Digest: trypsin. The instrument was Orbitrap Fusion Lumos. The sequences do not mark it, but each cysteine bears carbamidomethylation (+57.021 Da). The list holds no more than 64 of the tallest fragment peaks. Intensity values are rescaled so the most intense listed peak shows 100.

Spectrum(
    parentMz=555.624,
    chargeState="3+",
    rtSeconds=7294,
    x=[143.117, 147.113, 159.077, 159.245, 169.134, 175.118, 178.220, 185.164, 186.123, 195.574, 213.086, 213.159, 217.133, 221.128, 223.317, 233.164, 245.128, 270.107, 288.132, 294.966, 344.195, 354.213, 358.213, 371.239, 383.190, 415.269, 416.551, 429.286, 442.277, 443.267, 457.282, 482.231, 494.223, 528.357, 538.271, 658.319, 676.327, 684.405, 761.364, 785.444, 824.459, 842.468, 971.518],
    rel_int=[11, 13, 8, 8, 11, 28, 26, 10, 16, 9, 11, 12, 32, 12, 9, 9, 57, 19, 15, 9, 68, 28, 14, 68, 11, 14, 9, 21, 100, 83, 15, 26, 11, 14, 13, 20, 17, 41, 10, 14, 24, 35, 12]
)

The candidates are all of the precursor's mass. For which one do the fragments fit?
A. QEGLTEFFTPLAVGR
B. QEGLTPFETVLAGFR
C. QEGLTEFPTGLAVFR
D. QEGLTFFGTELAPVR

Result: D, QEGLTFFGTELAPVR.

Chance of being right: 0.99
Peak assignments: [(442.277, "y4"), (371.239, "y3"), (684.405, "y6"), (842.468, "y8"), (175.118, "y1"), (354.213, "y3-NH3"), (824.459, "y8-H2O"), (658.319, "b6-H2O"), (676.327, "b6"), (186.123, "y3 2+"), (785.444, "y7"), (971.518, "y9-H2O"), (159.077, "internal GT")]